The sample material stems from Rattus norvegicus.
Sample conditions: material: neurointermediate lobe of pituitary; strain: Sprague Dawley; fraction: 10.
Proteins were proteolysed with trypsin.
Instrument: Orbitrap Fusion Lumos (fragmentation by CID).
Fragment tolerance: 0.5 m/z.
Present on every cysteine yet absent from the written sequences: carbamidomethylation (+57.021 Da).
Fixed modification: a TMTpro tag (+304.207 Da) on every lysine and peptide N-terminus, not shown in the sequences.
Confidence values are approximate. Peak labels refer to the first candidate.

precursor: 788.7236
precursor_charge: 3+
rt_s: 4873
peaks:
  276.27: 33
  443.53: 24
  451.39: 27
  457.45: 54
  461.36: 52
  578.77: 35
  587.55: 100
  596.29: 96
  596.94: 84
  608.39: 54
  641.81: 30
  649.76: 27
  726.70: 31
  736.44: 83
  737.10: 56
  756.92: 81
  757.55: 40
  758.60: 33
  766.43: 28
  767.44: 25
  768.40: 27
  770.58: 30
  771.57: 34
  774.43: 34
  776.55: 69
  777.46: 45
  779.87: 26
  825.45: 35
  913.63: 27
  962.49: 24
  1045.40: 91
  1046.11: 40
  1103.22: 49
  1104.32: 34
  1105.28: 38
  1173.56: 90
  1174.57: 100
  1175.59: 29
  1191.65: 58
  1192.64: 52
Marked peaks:
276.27: y2 +TR
825.45: y6
962.49: y7 +H
1173.56: y9 +PN
587.55: y9 2+
726.70: y11 2+ +YD
649.76: y15 3+
776.55: b4
913.63: b5 +H
457.45: b5 2+
1191.65: b7 +YD
596.29: b7 2+
770.58: b10 2+ +PNH
1045.40: b14 2+
777.46: b4 isotope
1192.64: b7 isotope
Match: IWTAHYDPNHCFIETR
Probability: 90%
Modifications: only the fixed ones
Error: +2.0 ppm
Intensity explained: 45%
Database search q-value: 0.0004
Precursor neutral mass: 2363.149 Da